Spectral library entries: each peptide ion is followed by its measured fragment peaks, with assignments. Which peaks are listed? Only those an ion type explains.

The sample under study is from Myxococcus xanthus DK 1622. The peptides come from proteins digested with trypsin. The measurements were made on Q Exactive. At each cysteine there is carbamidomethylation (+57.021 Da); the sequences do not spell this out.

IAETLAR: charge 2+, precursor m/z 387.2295
84.045 13 Imm-E-H2O
86.097 100 Imm-L/I
102.056 10 Imm-E
157.134 23 a(2)
158.092 3 y(1)-NH3
173.092 2 internal AE-CO
175.119 23 y(1)
185.129 16 b(2)
201.087 2 internal AE
213.087 7 internal ET-H2O
229.130 2 y(2)-NH3
231.097 6 internal ET
246.156 3 y(2)
342.215 2 y(3)-NH3
359.240 34 y(3)
460.289 10 y(4)
571.321 3 y(5)-H2O
589.331 22 y(5)
642.358 2 y(6)-H2O
660.368 26 y(6)
Reliability: 0.95

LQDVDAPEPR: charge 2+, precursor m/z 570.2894
84.045 6 Imm-E-H2O
86.097 100 Imm-L/I
101.072 6 Imm-Q
141.102 6 internal AP-CO
169.097 10 internal AP
175.119 13 y(1)
225.124 14 b(2)-NH3
242.150 31 b(2)
244.092 11 internal QD
255.144 9 y(2)-NH3
272.172 39 y(2)
340.151 2 b(3)-NH3
357.176 21 b(3)
481.240 3 y(4)-NH3
498.268 18 y(4)
504.742 6 y(9)-H2O^2
684.331 26 y(6)
783.397 16 y(7)
898.426 59 y(8)
1009.449 6 y(9)-NH3
Reliability: 0.99

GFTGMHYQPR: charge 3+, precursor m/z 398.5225
84.045 5 Imm-Q-NH3
104.053 18 Imm-M
110.072 50 Imm-H
120.081 100 Imm-F
136.076 26 Imm-Y
159.077 4 internal TG
175.119 15 y(1)
177.102 53 a(2)
205.097 7 b(2)
255.144 5 y(2)-NH3
272.172 19 y(2)
350.680 24 y(5)^2
400.232 9 y(3)
444.710 7 y(7)^2
495.234 11 y(8)^2
563.294 24 y(4)
700.353 12 y(5)
Reliability: 0.99